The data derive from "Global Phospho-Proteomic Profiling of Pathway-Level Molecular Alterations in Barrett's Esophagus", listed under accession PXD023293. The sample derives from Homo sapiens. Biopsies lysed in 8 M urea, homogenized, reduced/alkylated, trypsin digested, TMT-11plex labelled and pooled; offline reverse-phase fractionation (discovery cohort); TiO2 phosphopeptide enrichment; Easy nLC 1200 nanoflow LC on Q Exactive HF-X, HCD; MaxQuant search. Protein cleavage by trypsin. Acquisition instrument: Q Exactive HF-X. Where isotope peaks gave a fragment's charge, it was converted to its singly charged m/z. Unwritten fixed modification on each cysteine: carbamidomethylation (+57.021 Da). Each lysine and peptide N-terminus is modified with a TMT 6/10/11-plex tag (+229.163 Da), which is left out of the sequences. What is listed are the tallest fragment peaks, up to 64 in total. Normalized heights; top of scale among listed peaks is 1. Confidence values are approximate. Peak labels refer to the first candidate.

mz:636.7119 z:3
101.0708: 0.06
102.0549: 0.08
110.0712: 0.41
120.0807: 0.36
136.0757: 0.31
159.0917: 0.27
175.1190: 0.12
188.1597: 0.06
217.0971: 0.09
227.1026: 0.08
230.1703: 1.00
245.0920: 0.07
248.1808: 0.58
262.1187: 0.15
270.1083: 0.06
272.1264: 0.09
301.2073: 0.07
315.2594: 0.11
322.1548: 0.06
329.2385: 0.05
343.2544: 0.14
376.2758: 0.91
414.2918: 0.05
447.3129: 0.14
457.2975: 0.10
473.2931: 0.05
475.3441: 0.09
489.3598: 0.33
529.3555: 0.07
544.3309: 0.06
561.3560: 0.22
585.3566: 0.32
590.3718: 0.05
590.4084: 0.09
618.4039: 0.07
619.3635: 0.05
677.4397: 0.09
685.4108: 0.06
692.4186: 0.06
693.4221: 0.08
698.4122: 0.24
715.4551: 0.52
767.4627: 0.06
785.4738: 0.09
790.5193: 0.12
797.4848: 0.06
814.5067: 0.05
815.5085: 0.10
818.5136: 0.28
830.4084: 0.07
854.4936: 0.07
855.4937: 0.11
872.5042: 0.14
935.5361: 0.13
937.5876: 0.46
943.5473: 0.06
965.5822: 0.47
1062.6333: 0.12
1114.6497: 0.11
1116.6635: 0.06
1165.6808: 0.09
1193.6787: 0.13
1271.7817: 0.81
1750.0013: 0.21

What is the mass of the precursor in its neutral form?
A neutral mass of 1907.114 Da follows from (m/z − 1.00728) × 3.

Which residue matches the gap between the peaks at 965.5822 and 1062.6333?
A difference of 97.0511 is observed; it matches proline (P), residue mass 97.0528.

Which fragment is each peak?
y1 +K 376.2758
y2 +L 489.3598
y3 +E 618.4039
y4 +P 715.4551
y6 +PM 943.5473
b4 818.5136
b5 +F 965.5822
b6 +P 1062.6333
b7 +M 1193.6787
a4 790.5193
a5 937.5876
a7 1165.6808
E immonium 102.0549
F immonium 120.0807
intact tag 230.1703

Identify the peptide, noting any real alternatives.
KSGSFPMPELK 99%